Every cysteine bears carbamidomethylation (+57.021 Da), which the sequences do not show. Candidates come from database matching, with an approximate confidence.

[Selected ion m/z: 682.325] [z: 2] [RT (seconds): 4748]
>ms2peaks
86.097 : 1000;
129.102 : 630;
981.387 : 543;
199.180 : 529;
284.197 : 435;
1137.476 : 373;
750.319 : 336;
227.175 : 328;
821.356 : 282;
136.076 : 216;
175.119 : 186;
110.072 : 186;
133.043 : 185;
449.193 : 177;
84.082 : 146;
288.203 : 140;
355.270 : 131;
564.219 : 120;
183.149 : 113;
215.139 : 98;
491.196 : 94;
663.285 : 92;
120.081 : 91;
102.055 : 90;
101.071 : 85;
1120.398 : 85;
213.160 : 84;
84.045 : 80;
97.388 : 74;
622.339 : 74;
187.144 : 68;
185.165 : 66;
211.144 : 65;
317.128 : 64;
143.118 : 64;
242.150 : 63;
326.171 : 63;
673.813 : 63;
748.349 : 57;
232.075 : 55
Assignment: LLGVCASVDNCR
Match probability: 99%
Mods: only the fixed ones | Theoretical neutral mass: 1362.6384 Da | Protein: APOBEC1 complementation factor (A1CF, Q9NQ94) | Protein positions: 126-137 | Organism: Homo sapiens | Observed mass: 1362.635 Da | Residues the ladder does not order: N10-C11
Peaks accounted for:
- y1, 175.119
- y3, 449.193
- y4, 564.219
- y5, 663.285
- y6, 750.319
- y7, 821.356
- y8, 981.387
- y8++, 491.196
- y10, 1137.476
- b2, 227.175
- b3, 284.197
- a2, 199.180
- p-NH3++, 673.813
- internal CA, 232.075
- internal GVC, 317.128
- immonium L/I, 86.097
- immonium C(cam), 133.043

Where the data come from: Taxonomy: Homo sapiens. Experimental condition: material: liver tissue; extract: insoluble fraction (RIPA pellet re-extraction). Digestion of the proteins employed trypsin. Tandem mass spectra were obtained on Q Exactive Plus by means of HCD fragmentation.